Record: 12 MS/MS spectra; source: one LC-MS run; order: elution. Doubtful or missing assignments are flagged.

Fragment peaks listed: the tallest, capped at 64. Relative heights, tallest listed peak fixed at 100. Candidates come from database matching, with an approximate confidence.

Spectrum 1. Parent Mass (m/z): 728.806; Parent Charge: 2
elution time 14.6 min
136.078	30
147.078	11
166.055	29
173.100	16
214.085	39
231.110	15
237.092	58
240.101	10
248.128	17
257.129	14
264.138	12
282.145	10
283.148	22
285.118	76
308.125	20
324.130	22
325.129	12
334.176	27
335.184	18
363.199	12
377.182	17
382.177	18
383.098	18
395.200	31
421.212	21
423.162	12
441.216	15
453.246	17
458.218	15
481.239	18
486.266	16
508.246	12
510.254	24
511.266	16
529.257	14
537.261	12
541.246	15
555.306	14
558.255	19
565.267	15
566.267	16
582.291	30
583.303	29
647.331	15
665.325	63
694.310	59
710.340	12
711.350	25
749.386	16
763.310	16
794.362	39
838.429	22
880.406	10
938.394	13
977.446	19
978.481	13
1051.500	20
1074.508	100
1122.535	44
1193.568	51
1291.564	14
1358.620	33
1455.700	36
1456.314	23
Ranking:
#1 S(ph)GSAPPSVEGSLAAM(ox) (low)
#2 SGS(ph)APPSVEGSLAAM(ox) (low)
Interpreted peaks, taking the likeliest candidate:
- y1, 166.055
- b3-H3PO4, 214.085
- y2, 237.092
- int. PPS, 282.145
- b4-H3PO4, 285.118
- y3, 308.125
- b5-H3PO4, 382.177
- b4, 383.098
- y4, 421.212
- y5, 508.246
- int. PPSVE, 510.254
- y6, 565.267
- b7-H3PO4, 566.267
- b8-H3PO4, 665.325
- y7, 694.310
- b8, 763.310
- b9-H3PO4, 794.362
- y9, 880.406
- b12-H3PO4, 1051.500
- y11, 1074.508
- b13-H3PO4, 1122.535
- b14-H3PO4, 1193.568
- b14, 1291.564

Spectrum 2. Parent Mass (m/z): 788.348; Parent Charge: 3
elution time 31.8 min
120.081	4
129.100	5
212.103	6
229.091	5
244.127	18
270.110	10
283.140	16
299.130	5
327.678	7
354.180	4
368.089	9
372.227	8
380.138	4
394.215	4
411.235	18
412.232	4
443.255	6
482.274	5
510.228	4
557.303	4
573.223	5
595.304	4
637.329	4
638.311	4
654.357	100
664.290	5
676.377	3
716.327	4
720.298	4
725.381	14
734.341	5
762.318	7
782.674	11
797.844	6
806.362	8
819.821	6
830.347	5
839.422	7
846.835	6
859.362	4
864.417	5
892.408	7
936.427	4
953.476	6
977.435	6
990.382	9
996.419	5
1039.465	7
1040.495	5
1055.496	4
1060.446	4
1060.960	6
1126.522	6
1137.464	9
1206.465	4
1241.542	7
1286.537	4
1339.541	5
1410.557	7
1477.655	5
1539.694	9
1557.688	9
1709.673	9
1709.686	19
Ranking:
#1 S(ph)AELSGHDIFSDANNAPNAKPQ (fairly high)
#2 SAELS(ph)GHDIFSDANNAPNAKPQ (very low)
Interpreted peaks, taking the likeliest candidate:
- immonium F, 120.081
- int. PN, 212.103
- int. NN, 229.091
- y2, 244.127
- b3-H3PO4, 270.110
- int. NAP, 283.140
- y6^2, 327.678
- b3, 368.089
- y3, 372.227
- int. PNAK, 411.235
- y4, 443.255
- y5, 557.303
- y6-NH3, 637.329
- y6, 654.357
- y7, 725.381
- p-NH3^3, 782.674
- b16-H3PO4^2, 806.362
- b15^2, 819.821
- y8, 839.422
- b16-NH3^2, 846.835
- b9-H3PO4, 892.408
- y9, 953.476
- b9, 990.382
- b19^2, 996.419
- b10-H3PO4, 1039.465
- b20^2, 1060.446
- b11-H3PO4, 1126.522
- b10, 1137.464
- b11-H2O, 1206.465
- b12-H3PO4, 1241.542
- b12, 1339.541
- b13, 1410.557
- b16, 1709.686

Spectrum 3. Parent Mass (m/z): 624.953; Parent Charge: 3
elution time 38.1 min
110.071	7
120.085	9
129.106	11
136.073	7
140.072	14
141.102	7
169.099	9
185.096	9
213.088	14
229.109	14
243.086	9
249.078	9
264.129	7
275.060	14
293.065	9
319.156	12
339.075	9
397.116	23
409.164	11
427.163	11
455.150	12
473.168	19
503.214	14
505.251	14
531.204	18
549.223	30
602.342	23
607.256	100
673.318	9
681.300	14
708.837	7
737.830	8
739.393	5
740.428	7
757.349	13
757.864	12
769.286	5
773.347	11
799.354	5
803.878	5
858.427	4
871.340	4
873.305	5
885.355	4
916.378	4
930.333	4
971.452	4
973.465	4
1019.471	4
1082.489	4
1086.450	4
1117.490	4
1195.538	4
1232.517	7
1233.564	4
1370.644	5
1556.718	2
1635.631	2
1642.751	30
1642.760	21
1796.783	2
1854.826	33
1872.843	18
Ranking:
#1 ETPAIDVC(gsh)HGLLGDK (low)
Interpreted peaks:
- immonium H, 110.071
- b2-H2O, 213.088
- y3, 319.156
- y6, 602.342
- y10^2, 681.300
- y11^2, 737.830
- y7, 739.393
- y12^2, 773.347
- y13, 1642.760

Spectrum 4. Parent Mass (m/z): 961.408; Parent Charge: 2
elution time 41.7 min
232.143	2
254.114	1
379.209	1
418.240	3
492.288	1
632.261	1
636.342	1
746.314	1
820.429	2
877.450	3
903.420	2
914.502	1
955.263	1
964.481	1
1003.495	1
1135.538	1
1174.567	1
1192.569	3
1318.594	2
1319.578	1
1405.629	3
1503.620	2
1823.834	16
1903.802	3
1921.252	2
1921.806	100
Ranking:
#1 PSSFSGS(ph)GGGGSGPSGSLFGR (medium)
#2 PSSFS(ph)GSGGGGSGPSGSLFGR (very low)
Interpreted peaks, taking the likeliest candidate:
- y2, 232.143
- b3-H2O, 254.114
- y3, 379.209
- y4, 492.288
- b7-H3PO4, 632.261
- y6, 636.342
- b9-H3PO4, 746.314
- y8, 820.429
- y9, 877.450
- y10, 964.481
- y11-H2O, 1003.495
- y13, 1135.538
- y14-H2O, 1174.567
- y14, 1192.569
- y16-H3PO4, 1318.594
- y17-H3PO4, 1405.629
- y17, 1503.620
- p, 1921.806

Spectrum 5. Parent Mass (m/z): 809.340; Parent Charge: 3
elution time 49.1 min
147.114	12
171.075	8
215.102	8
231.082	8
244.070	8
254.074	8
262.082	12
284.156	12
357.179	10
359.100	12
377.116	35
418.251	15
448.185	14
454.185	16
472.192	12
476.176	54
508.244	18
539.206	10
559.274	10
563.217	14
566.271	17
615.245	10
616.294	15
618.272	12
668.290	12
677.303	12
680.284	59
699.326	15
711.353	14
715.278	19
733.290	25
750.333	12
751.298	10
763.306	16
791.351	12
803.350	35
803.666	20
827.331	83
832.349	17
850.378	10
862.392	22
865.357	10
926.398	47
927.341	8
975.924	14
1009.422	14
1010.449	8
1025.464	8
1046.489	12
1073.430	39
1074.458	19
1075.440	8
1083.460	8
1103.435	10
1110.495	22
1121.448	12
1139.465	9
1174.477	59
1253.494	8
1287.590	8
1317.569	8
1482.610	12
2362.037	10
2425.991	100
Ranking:
#1 C(cam)TDVSSTVDSSLTM(ox)VMGDDM(diox)VK (low)
#2 C(cam)TDVSSTVDSSLTM(ox)VM(diox)GDDMVK (very low)
Interpreted peaks, taking the likeliest candidate:
- y1, 147.114
- int. DV, 215.102
- b2, 262.082
- b3-H2O, 359.100
- b3, 377.116
- a4, 448.185
- b4, 476.176
- b5, 563.217
- b7-H2O, 733.290
- b7, 751.298
- p-H2O^3, 803.350
- p-NH3^3, 803.666
- y7, 827.331
- b8-H2O, 832.349
- y8, 926.398
- y18^2, 975.924
- y19^2, 1025.464
- y9, 1073.430
- y20-NH3^2, 1074.458
- b11-H2O, 1121.448
- b11, 1139.465
- y10, 1174.477
- b14-H2O, 1482.610

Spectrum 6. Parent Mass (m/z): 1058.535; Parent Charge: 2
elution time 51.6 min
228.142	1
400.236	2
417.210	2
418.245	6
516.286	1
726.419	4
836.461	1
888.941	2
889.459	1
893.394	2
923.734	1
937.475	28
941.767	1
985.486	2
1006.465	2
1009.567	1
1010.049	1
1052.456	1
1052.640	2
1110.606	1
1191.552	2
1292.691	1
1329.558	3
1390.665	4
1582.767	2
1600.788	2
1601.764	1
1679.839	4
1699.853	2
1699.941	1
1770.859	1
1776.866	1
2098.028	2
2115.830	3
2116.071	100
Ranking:
#1 ARPS(ph)SASGVLGQAQPLVAQAQ (very low)
#2 ARPSSAS(ph)GVLGQAQPLVAQAQ (very low)
#3 ARPSS(ph)ASGVLGQAQPLVAQAQ (very low)
Interpreted peaks, taking the likeliest candidate:
- b2, 228.142
- y4, 417.210
- y5, 516.286
- y7, 726.419
- b9, 893.394
- b20^2, 985.486
- b10, 1006.465
- y11, 1110.606
- b12, 1191.552
- b14-H3PO4, 1292.691
- b14, 1390.665
- b16-H2O, 1582.767
- b16, 1600.788
- b17, 1699.853
- b18, 1770.859
- p, 2116.071

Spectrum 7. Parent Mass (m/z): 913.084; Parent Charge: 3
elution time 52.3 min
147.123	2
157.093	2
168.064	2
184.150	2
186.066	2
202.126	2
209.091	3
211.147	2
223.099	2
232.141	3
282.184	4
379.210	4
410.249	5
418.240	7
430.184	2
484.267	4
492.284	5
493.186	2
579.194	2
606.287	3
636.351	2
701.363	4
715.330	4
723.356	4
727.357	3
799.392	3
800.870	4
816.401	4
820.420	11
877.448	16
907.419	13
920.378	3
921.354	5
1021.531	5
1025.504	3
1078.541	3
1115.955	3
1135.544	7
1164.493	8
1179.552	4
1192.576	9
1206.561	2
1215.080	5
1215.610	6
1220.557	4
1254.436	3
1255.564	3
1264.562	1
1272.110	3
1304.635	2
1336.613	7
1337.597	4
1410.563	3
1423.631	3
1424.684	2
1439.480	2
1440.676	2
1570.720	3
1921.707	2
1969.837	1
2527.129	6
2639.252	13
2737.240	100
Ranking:
#1 PLAQYS(ph)RPSSFSGSGGGGSGPSGSLFGR (very low)
#2 PLAQYSRPSS(ph)FSGSGGGGSGPSGSLFGR (very low)
#3 PLAQYSRPS(ph)SFSGSGGGGSGPSGSLFGR (very low)
#4 PLAQYSRPSSFS(ph)GSGGGGSGPSGSLFGR (very low)
Interpreted peaks, taking the likeliest candidate:
- b2, 211.147
- y2, 232.141
- b3, 282.184
- y3, 379.210
- y4, 492.284
- y6, 636.351
- y8, 820.420
- y9, 877.448
- p-NH3^3, 907.419
- y12, 1078.541
- y13, 1135.544
- y24^2, 1164.493
- y25-H3PO4^2, 1179.552
- y14, 1192.576
- y26-H3PO4^2, 1215.080
- y26-NH3^2, 1255.564
- y16, 1336.613
- y17, 1423.631
- y18, 1570.720
- y26, 2527.129
- p, 2737.240

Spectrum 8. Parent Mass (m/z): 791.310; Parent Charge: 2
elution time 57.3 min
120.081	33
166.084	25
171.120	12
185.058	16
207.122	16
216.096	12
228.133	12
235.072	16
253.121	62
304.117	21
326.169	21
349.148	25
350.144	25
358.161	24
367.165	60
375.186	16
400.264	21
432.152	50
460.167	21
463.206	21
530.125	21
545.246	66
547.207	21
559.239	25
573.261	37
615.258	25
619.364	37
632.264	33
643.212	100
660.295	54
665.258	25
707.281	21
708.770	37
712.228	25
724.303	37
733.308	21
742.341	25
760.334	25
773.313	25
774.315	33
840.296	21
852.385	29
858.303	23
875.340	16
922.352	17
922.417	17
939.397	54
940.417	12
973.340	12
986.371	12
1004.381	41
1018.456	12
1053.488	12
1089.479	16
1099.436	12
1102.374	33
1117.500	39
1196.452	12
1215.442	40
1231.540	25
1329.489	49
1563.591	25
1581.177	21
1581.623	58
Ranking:
#1 SM(ox)S(ph)QLSQDEINSF (fairly high)
#2 S(ph)M(ox)SQLSQDEINSF (very low)
Interpreted peaks, taking the likeliest candidate:
- immonium F, 120.081
- y1, 166.084
- int. SQ, 216.096
- int. IN, 228.133
- b2, 235.072
- y2, 253.121
- y3-H2O, 349.148
- int. DEI, 358.161
- y3, 367.165
- b4-H3PO4, 432.152
- int. SQDE, 460.167
- b4, 530.125
- b5-H3PO4, 545.246
- b6-H3PO4, 632.264
- b5, 643.212
- y6-NH3, 707.281
- b6-H2O, 712.228
- y6, 724.303
- b7-H3PO4, 760.334
- b7-H2O, 840.296
- y7, 852.385
- b7, 858.303
- b8-H3PO4, 875.340
- y8, 939.397
- b8, 973.340
- b9-H3PO4, 1004.381
- b9, 1102.374
- b10-H3PO4, 1117.500
- b10, 1215.442
- b11-H3PO4, 1231.540
- b11, 1329.489

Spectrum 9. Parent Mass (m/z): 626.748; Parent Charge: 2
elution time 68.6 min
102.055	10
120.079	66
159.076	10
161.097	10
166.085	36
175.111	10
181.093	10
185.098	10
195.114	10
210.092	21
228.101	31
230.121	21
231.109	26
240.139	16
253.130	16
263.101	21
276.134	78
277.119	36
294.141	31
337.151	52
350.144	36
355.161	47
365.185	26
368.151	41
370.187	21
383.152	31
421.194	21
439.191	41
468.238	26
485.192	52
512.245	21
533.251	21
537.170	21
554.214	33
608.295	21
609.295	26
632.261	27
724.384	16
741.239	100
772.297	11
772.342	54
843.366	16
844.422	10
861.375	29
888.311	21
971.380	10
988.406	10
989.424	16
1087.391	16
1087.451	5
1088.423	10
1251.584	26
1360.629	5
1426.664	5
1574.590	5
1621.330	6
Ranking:
#1 ASS(ph)ASAADFAQF (medium)
#2 ASSAS(ph)AADFAQF (very low)
Interpreted peaks, taking the likeliest candidate:
- immonium F, 120.079
- b2, 159.076
- y1, 166.085
- b3-H3PO4, 228.101
- y2-H2O, 276.134
- y2-NH3, 277.119
- y2, 294.141
- y3, 365.185
- y4, 512.245
- b6-H2O, 537.170
- b8, 741.239
- b10-H3PO4, 861.375
- b9, 888.311
- b11-H3PO4, 989.424
- b11, 1087.391

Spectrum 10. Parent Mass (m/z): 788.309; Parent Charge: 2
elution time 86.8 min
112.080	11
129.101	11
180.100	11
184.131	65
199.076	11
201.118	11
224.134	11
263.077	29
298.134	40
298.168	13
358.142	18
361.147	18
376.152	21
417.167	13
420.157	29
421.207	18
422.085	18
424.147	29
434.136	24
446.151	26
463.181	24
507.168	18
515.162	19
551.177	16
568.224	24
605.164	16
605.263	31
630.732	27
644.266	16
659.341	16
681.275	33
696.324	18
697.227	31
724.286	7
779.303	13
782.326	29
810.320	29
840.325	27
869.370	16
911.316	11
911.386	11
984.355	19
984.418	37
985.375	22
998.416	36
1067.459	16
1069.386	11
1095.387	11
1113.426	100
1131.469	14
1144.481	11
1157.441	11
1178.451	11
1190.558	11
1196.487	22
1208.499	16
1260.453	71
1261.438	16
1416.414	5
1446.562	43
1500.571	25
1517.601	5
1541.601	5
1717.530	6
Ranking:
#1 DSIM(ox)DSTINC(gsh)R (fairly high)
Interpreted peaks:
- b3-H2O, 298.134
- int. IM(ox)D, 376.152
- b4, 463.181
- y8^2, 630.732
- y3, 697.227
- p-H2O^2, 779.303
- y4, 810.320
- y5, 911.386
- y6, 998.416
- y7, 1113.426
- y8, 1260.453

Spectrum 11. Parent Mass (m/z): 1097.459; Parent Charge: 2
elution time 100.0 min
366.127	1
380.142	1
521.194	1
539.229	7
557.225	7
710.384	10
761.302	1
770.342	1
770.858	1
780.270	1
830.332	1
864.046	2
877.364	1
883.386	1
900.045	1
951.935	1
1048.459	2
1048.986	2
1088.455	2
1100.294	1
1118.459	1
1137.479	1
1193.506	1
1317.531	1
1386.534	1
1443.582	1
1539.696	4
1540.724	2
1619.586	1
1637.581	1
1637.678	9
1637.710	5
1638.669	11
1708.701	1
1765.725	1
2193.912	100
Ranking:
#1 GGAGGEGAPPSYGGSDS(ph)PPSGAGPK (fairly high)
Interpreted peaks:
- b8-H2O, 539.229
- b8, 557.225
- y8, 710.384
- y9, 877.364
- y19^2, 883.386
- p-H3PO4^2, 1048.459
- p-H2O^2, 1088.455
- y12-H2O, 1118.459
- y13, 1193.506
- b16, 1317.531
- b17-H3PO4, 1386.534
- y15, 1443.582
- y17-H3PO4, 1539.696
- y17, 1637.678
- y17 isotope, 1638.669
- y18, 1708.701
- y19, 1765.725
- p, 2193.912

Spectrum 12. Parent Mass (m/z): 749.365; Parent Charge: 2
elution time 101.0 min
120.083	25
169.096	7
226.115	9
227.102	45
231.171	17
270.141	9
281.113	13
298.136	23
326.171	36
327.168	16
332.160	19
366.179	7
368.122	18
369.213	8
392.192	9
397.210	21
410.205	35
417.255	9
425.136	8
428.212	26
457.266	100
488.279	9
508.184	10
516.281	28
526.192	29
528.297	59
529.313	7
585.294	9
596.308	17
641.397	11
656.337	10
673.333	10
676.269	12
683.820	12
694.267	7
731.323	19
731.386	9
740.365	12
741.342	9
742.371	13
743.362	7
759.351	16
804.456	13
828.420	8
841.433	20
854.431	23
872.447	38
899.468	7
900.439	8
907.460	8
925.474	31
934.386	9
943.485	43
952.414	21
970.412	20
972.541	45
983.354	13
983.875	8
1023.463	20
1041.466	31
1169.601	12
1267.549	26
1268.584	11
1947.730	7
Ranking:
#1 S(ph)TVGTPAYIAPEVL (low)
#2 ST(ph)VGTPAYIAPEVL (low)
Interpreted peaks, taking the likeliest candidate:
- int. PA, 169.096
- int. PE, 227.102
- y2, 231.171
- b3-H3PO4, 270.141
- int. PEV, 326.171
- b4-H3PO4, 327.168
- int. PAY, 332.160
- b3, 368.122
- int. APEV, 397.210
- b4, 425.136
- b5-H3PO4, 428.212
- y4, 457.266
- b5-H2O, 508.184
- int. PAYIA, 516.281
- b5, 526.192
- y5, 528.297
- b7-H3PO4, 596.308
- y6, 641.397
- b7-H2O, 676.269
- b7, 694.267
- p-H2O^2, 740.365
- y7, 804.456
- b9-H3PO4, 872.447
- b10-H3PO4, 943.485
- b9-H2O, 952.414
- b9, 970.412
- y9, 972.541
- b10-H2O, 1023.463
- b10, 1041.466
- b12-H3PO4, 1169.601
- b12, 1267.549

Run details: Sample conditions: organism: Physcomitrella patens. The protein sample was treated with trypsin for digestion. Instrument of acquisition: TripleTOF 5600.